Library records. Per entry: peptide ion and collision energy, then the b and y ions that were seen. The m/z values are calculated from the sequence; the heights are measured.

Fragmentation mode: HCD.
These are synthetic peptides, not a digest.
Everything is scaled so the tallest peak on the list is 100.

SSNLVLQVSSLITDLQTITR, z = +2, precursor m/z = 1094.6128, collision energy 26
175.119; 17 y1
402.198; 18 b4
490.298; 16 y4
501.267; 51 b5
614.351; 12 b6
618.357; 11 y5
731.441; 12 y6
742.409; 15 b7
841.478; 40 b8
846.468; 32 y7
947.516; 60 y8
1015.542; 12 b10
1060.600; 51 y9
1260.716; 32 y11
1347.748; 100 y12
1446.816; 29 y13
1574.875; 17 y14
1687.959; 13 y15

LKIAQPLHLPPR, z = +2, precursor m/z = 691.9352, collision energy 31
175.119; 23 y1
242.186; 29 b2
272.172; 6 y2
355.270; 16 b3
369.224; 59 y3
415.256; 7 y7++
426.307; 8 b4
482.309; 15 y4
514.804; 3 y9++
554.366; 7 b5
571.346; 21 y10++
619.367; 9 y5
635.393; 15 y11++
732.452; 4 y6
829.504; 100 y7
901.562; 7 b8
957.563; 22 y8
1014.646; 19 b9
1028.600; 46 y9
1141.684; 35 y10

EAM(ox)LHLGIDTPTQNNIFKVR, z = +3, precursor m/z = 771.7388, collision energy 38
175.119; 100 y1
201.087; 7 b2
274.187; 23 y2
348.122; 29 b3
402.282; 38 y3
461.206; 9 b4
549.351; 82 y4
560.317; 9 y9++
598.265; 45 b5
608.844; 33 y10++
662.435; 38 y5
711.349; 15 b6
768.371; 15 b7
776.478; 50 y6
890.521; 75 y7
996.482; 43 b9
1018.579; 39 y8
1119.627; 46 y9
1216.680; 44 y10

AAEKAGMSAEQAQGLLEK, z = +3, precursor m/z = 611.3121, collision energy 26
143.081; 19 b2
147.113; 13 y1
272.124; 5 b3
276.155; 18 y2
330.163; 1 b7++
344.205; 5 y6++
373.679; 6 b8++
379.724; 6 y7++
389.239; 23 y3
409.197; 7 b9++
443.753; 9 y8++
471.256; 7 b5
473.719; 30 b10++
502.324; 7 y4
508.275; 4 y9++
528.278; 6 b6
537.748; 25 b11++
559.345; 66 y5
573.266; 17 b12++
587.309; 1 y11++
637.296; 4 b13++
659.318; 23 b7
665.806; 11 b14++
687.404; 55 y6
722.348; 5 b15++
746.350; 30 b8
758.441; 100 y7
780.906; 3 y15++
817.387; 50 b9
845.427; 13 y16++
880.946; 5 y17++
886.499; 52 y8
946.430; 38 b10
1015.542; 18 y9
1074.488; 6 b11
1086.579; 3 y10
1145.526; 5 b12

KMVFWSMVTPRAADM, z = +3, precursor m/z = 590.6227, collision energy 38
150.058; 49 y1
265.085; 10 y2
330.660; 4 y6++
359.211; 11 b3
506.280; 13 b4
660.313; 100 y6
692.359; 13 b5
761.361; 85 y7
779.391; 22 b6
860.429; 51 y8
910.431; 21 b7
991.470; 9 y9
1009.500; 7 b8
1078.502; 7 y10

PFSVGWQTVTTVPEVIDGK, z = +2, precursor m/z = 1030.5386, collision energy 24
147.113; 2 y1
204.134; 13 y2
245.128; 6 b2
319.161; 18 y3
332.160; 15 b3
431.229; 9 b4
432.245; 17 y4
488.250; 5 b5
531.314; 7 y5
660.356; 2 y6
674.330; 16 b6
757.409; 100 y7
802.388; 12 b7
856.477; 16 y8
903.436; 7 b8
908.478; 3 y17++
957.525; 14 y9
1002.504; 13 b9
1058.573; 36 y10
1103.552; 7 b10
1157.641; 11 y11
1204.600; 2 b11
1258.689; 22 y12
1303.668; 13 b12
1386.747; 14 y13
1572.827; 6 y14
1628.832; 2 b15
1629.848; 16 y15

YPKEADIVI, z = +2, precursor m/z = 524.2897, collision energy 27
132.102; 27 y1
231.170; 18 y2
261.123; 2 b2
352.666; 4 b6++
389.218; 1 b3
409.208; 10 b7++
442.758; 1 y8++
458.742; 4 b8++
518.261; 1 b4
589.298; 2 b5
704.325; 21 b6
817.409; 100 b7
884.509; 2 y8
916.477; 32 b8

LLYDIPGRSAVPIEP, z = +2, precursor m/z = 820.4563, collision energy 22
116.071; 9 y1
227.175; 6 b2
245.113; 8 y2
358.197; 1 y3
390.239; 2 b3
455.250; 81 y4
505.266; 15 b4
511.785; 1 y10++
543.801; 1 b10++
554.318; 2 y5
568.327; 1 y11++
593.335; 4 b11++
618.350; 17 b5
641.861; 6 b12++
698.403; 5 b13++
707.372; 1 y13++
762.925; 26 b14++
763.914; 1 y14++
772.424; 1 b7
925.510; 1 y9
928.525; 1 b8
1015.557; 1 b9
1022.563; 34 y10
1086.594; 3 b10
1135.647; 2 y11
1185.663; 100 b11
1250.674; 2 y12
1395.799; 9 b13
1413.737; 2 y13
1524.842; 7 b14

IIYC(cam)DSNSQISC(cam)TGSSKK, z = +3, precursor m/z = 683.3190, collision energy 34
147.113; 31 y1
227.175; 29 b2
506.293; 15 y5
607.341; 19 y6
749.844; 13 y14++
767.372; 26 y7
829.859; 31 y15++
854.404; 100 y8
911.391; 29 y16++
951.422; 14 b17++
967.488; 40 y9
1095.546; 18 y10
1182.578; 17 y11
1498.680; 15 y14

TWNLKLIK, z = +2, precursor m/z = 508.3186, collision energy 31
147.113; 31 y1
260.197; 9 y2
288.134; 46 b2
364.755; 3 y6++
373.281; 13 y3
402.177; 12 b3
457.795; 19 y7++
501.376; 14 y4
515.261; 6 b4
614.460; 17 y5
643.356; 3 b5
728.503; 100 y6
756.440; 16 b6
869.524; 8 b7
914.582; 9 y7